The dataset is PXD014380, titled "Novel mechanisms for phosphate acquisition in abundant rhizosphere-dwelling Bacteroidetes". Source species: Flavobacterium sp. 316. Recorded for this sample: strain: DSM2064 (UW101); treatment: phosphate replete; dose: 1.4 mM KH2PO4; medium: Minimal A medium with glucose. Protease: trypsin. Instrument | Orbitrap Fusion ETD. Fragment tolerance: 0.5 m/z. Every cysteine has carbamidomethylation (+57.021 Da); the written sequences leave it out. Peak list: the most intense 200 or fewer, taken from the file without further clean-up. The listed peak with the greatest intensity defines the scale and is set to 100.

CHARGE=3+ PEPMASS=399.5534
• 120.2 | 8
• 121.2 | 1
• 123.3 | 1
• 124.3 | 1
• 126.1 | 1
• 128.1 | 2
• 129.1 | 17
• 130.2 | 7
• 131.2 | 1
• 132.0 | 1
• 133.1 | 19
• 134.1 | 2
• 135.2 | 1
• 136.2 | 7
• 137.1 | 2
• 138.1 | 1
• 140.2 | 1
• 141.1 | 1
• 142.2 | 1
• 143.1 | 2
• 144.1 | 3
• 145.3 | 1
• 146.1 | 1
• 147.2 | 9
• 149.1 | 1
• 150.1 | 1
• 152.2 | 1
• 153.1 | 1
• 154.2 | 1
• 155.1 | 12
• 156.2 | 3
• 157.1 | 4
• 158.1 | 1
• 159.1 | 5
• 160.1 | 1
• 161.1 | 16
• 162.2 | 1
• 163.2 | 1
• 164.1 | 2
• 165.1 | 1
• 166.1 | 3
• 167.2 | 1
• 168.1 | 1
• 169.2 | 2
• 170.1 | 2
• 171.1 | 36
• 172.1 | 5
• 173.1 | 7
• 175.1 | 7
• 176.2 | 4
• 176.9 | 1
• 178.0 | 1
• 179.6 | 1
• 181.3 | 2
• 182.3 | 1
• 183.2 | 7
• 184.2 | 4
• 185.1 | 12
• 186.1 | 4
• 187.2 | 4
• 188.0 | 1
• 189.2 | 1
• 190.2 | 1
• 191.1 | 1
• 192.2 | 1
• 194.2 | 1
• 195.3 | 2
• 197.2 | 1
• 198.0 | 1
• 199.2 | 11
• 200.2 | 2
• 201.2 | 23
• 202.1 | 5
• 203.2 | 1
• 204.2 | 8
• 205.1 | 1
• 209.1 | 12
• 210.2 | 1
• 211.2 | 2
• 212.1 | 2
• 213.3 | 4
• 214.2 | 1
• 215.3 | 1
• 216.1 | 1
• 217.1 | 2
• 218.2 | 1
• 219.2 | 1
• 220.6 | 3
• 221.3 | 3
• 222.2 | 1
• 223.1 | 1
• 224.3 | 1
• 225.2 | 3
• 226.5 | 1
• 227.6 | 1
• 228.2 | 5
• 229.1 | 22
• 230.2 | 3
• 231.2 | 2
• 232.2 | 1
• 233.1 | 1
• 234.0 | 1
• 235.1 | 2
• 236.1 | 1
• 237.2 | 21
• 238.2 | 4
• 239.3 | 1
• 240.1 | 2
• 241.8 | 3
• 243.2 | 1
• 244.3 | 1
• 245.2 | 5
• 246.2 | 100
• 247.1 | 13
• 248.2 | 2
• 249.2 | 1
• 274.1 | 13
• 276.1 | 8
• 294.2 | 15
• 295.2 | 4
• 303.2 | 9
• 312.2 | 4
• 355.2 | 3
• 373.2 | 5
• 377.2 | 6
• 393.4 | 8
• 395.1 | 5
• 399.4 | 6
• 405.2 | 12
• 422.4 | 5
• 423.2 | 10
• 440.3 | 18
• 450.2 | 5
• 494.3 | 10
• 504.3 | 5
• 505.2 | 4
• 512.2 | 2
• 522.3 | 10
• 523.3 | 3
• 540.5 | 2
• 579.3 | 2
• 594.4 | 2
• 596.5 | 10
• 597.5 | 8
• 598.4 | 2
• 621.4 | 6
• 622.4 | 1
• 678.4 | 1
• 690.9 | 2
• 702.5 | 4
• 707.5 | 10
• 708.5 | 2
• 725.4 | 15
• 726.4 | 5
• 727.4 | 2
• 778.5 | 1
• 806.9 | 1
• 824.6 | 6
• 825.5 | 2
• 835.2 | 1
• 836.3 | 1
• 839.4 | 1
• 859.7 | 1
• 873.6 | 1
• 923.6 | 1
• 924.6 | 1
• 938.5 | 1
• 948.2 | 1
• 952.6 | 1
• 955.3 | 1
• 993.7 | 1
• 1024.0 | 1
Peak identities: y1 +K at 147.2, y2 +G at 204.2, y3 +V at 303.2, y4 +H at 440.3, y6 +GV at 596.5, y7 +E at 725.4, y8 +V at 824.6, b2 +CI at 274.1, b3 +V at 373.2, y4-NH3 at 423.2, y5-NH3 at 522.3, b3-H2O at 355.2, a1 at 133.1, a2 at 246.2, y5-NH3 13C at 523.3, y7 13C at 726.4, y8 13C at 825.5
Leading candidate: CIVVEGVHVGK
Certainty: 99%
Alternatives: none
PTMs: only the fixed ones
Chemical formula: C52H89N15O15S
Calculated monoisotopic mass: 1195.6383 Da
Error: +0.0 ppm
Matched intensity: 31%
Backbone bonds with an ion: 8 of 10
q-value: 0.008
Neutral mass: 1195.638 Da
Residues the ladder does not order: C1-I2, G6-V7